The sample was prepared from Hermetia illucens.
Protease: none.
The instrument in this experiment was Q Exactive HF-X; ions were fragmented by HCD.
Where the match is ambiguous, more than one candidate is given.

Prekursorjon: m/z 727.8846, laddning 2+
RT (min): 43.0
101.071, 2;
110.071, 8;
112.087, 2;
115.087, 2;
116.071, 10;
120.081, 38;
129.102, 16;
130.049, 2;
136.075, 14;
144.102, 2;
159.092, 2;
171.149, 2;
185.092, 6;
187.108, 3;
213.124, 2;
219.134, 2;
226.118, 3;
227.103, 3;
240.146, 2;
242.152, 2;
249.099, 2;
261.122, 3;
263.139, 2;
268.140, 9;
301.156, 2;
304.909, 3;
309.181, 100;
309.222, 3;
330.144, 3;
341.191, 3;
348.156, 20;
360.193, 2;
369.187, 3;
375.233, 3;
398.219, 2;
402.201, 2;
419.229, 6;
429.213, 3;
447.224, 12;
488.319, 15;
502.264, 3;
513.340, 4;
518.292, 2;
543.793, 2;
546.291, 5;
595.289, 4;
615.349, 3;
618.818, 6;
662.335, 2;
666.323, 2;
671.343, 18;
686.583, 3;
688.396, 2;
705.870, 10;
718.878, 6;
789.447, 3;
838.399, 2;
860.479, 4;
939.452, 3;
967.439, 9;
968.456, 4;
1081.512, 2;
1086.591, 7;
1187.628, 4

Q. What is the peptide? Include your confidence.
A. [Gln->pyro-Glu]-QRTPEATAEIRSL
Estimated confidence: near certain
Lower-ranked matches: none close

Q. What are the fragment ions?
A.
488.319 → y4
967.439 → b9
268.140 → b2
1086.591 → y10
618.818 → b11^2+
718.878 → prec-18^2+
595.289 → b5
860.479 → y8
1187.628 → y11
369.187 → b3
341.191 → a3
375.233 → y3
789.447 → y7
939.452 → a9
838.399 → b8
543.793 → y10^2+
101.071 → immonium Q
688.396 → y6
666.323 → b6
662.335 → b12^2+
219.134 → y2
112.087 → immonium R-17
240.146 → a2

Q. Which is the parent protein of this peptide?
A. Pupal cuticle protein Edg-78E (HERILL_LOCUS13159, A0A7R8Z2C7), residues 17 to 29.

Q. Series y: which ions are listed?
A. y2, y3, y4, y6, y7, y8, y10 and y11.

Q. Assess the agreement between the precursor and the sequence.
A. With a calculated m/z of 727.8835, the error comes to +1.5 ppm.

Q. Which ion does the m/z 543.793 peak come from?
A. m/z 543.793 = y10^2+; the last 10 residues (PEATAEIRSL), charge 2+.